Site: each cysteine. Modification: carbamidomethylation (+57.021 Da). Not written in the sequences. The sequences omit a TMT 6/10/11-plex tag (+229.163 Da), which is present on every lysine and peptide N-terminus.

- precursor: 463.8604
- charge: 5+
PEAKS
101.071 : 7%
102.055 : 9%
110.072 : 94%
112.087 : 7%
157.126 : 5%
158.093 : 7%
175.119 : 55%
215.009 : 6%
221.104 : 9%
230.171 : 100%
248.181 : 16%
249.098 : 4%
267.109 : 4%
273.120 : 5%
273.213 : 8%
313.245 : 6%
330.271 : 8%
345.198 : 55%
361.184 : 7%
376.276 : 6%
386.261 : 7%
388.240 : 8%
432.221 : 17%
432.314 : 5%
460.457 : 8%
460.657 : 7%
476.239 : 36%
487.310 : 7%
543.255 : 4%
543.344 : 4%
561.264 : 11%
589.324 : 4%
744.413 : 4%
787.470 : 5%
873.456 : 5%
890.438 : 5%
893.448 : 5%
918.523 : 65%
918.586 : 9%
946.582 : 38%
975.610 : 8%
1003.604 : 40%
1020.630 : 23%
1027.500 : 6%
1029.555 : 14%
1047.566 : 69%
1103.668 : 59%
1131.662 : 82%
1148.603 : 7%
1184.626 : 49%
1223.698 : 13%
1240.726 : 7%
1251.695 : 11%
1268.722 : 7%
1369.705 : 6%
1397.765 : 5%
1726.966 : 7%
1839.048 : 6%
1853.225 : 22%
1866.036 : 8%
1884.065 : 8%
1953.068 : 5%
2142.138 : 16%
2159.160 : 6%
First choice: N(+0.98)MLKGQHEKEAADR
Certainty: 99%
Mods: deamidation on N1 | Formula: C90[13C]12H170N25[15N]3O30S | Calculated mass: 2314.2672 Da | Precursor error: -0.7 ppm | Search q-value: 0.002 | From protein: PC4 and SFRS1-interacting protein (PSIP1, O75475) | Organism: Homo sapiens | Precursor neutral mass: 2314.266 Da | Order not fixed by the main ion series: A12-D13
Peak assignments: {"immonium Q": 101.07, "immonium E": 102.06, "immonium H": 110.07, "immonium R-NH3": 112.09, "y1-NH3": 158.09, "y1": 175.12, "intact tag": 230.17, "int. HE-H2O": 249.10, "int. HE": 267.11, "y2-NH3": 273.12, "b1": 345.20, "y3": 361.18, "y4": 432.22, "precursor-NH3(5+)": 460.46, "precursor-NH3(5+) isotope": 460.66, "b2": 476.24, "int. EK": 487.31, "y5-H2O": 543.26, "int. KGQ": 543.34, "y5": 561.26, "b3": 589.32, "y6": 918.52, "a4": 918.59, "b4": 946.58, "a5": 975.61, "b5": 1003.60, "y7-H2O": 1029.56, "y7": 1047.57, "a6": 1103.67, "b6": 1131.66, "y8": 1184.63, "a7": 1240.73, "b7-NH3": 1251.70, "b7": 1268.72, "y10": 1369.71, "b8": 1397.77, "y11": 1726.97, "b10": 1884.07, "y13-H2O": 1953.07}

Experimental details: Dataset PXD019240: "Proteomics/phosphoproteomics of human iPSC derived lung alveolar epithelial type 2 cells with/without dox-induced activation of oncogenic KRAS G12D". Source species: Homo sapiens. Experimental condition: strain: iPSC line with NKX2-1 GFP and SFTPC tdTomato reporters; material: iPSC-derived alveolar epithelial type 2 cells; genotype: doxycycline-inducible KRAS G12D in AAVS1; extract: whole proteome; tmt mix: doxycycline vs vehicle. Enzyme: trypsin. Mass spectrometer used: Q Exactive HF-X. These are deconvoluted peaks, so an ion of higher charge, the precursor included, can appear at its 1+ m/z.